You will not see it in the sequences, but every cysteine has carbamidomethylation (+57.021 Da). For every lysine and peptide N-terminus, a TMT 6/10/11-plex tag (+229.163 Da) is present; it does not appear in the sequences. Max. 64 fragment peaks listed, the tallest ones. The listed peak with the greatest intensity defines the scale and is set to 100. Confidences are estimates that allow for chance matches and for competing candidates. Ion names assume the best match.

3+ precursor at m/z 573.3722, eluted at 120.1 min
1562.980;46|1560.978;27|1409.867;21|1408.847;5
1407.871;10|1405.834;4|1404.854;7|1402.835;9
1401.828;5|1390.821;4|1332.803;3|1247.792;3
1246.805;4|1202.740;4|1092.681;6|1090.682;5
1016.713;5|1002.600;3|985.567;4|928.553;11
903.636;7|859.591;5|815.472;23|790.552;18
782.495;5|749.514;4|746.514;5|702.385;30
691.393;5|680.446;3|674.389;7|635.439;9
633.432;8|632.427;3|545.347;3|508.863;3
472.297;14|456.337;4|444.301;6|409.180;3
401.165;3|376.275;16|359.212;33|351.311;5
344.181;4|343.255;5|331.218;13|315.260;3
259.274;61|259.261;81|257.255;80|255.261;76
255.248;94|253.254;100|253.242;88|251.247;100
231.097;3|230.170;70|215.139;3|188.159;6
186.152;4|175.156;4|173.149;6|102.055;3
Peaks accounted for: 376.275: y(1), 790.552: y(3), 903.636: y(4), 1016.713: y(5), 508.863: y(5)++, 1246.805: y(7), 680.446: y(8)++, 359.212: b(1), 472.297: b(2), 702.385: b(4), 815.472: b(5), 928.553: b(6), 985.567: b(7), 331.218: a(1), 444.301: a(2), 545.347: a(3), 674.389: a(4), 102.055: immonium E, 230.170: tag ion
Top hit: EITELLGKK (99%)
Modified residues: only the fixed ones; Precursor error: -0.6 ppm; Cleavages seen: 7 of 8; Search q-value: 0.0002; Protein: Hemicentin (MGAL_10B080493, A0A8B6D6P0); Organism: Mytilus galloprovincialis; Stretches of unproven order: T3-E4

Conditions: Derived from Mytilus galloprovincialis. The sample: material: oocytes; multiplexed conditions: seawater control, DMSO 1.5 M, ethylene glycol 1.5 M, each cryoprotectant with flash freezing or monitored slow freezing; fraction: 6. The sample was digested using trypsin. For these measurements the instrument was LTQ Orbitrap Elite.